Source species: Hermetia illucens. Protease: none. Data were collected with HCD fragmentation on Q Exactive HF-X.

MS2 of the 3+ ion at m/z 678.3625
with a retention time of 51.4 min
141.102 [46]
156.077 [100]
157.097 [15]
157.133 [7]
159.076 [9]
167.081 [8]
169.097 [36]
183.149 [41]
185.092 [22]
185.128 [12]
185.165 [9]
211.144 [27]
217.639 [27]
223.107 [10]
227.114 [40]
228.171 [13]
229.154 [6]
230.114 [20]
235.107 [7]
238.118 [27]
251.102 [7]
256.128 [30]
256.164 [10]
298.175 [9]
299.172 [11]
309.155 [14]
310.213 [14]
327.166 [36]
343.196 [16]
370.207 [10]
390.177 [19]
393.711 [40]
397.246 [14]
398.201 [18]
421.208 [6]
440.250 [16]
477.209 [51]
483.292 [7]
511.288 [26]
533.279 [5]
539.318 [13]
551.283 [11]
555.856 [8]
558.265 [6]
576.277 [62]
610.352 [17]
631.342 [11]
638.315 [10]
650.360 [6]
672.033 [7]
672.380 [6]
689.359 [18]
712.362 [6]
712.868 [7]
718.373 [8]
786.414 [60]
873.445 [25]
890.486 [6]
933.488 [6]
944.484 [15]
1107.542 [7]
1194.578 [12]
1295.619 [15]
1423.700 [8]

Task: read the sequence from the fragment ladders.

For precursor m/z 678.3625 and charge 3+: neutral mass 2032.066 Da.

y series, reading in from the C-terminus, initial value water plus a proton (19.018):
y1 156.077: +137.059 = H
y2 227.114: +71.037 = A
y3 390.177: +163.063 = Y
y4 477.209: +87.032 = S
y5 576.277: +99.068 = V
y6 689.359: +113.082 = L/I
y7 786.414: +97.055 = P
y8 873.445: +87.031 = S
y9 944.484: +71.039 = A
y10 1107.542: +163.058 = Y
y11 1194.578: +87.036 = S
y12 1295.619: +101.041 = T
MH+ minus the last y ion: 737.45 = an unresolved gap

We read the b series from the N-terminus, starting from a proton (1.007):
b2 169.097: +168.090 = a gap, perhaps A + P
b3 256.128: +87.031 = S
b4 327.166: +71.038 = A
b5 398.201: +71.035 = A
b6 511.288: +113.087 = L/I
b7 610.352: +99.064 = V

Given the precursor mass, the b ion at 610.352 and the y ion at 1295.619 break bonds that are 128.11 apart: K

So far the sequence reads {168.090}SAALVKTSYASPLVSYAH, with masses in place of the unread parts. Read L as L or I.

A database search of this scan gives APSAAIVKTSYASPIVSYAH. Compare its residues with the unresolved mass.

AP weighs 168.090, for the gap of 168.090.
Whole peptide: calculated 2032.063 Da, measured 2032.066.

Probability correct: 99%
What each peak is:
- y1, 156.077
- y5, 576.277
- y7, 786.414
- y4, 477.209
- a2, 141.102
- internal PI-CO, 183.149
- y2, 227.114
- y7(2+), 393.711
- b2, 169.097
- b4, 327.166
- b3, 256.128
- internal PI, 211.144
- b3-H2O, 238.118
- b6, 511.288
- y8, 873.445
- internal PS, 185.092
- internal SAA, 230.114
- y3, 390.177
- b5, 398.201
- y6, 689.359
- b7, 610.352
- internal PSAAI, 440.250
- internal SAAI, 343.196
- y12, 1295.619
- internal PS-CO, 157.097
- y9, 944.484
- b4-H2O, 309.155
- internal PIV, 310.213
- internal SPIV, 397.246
- internal PSAAIV, 539.318
- internal VK, 228.171
- y11, 1194.578
- internal AI, 185.128
- a4, 299.172
- internal PIVSYA, 631.342
- internal SY-CO, 223.107
- internal AAI, 256.164
- a5, 370.207
- internal SA, 159.076
- internal SPI, 298.175
- internal PS-H2O, 167.081
- internal AI-CO, 157.133
- a6, 483.292
- y10, 1107.542
- internal SY, 251.102
- internal YA, 235.107
- y13(2+) 13C, 712.868
- y13(2+), 712.362
- internal VSYA, 421.208
- y5-H2O, 558.265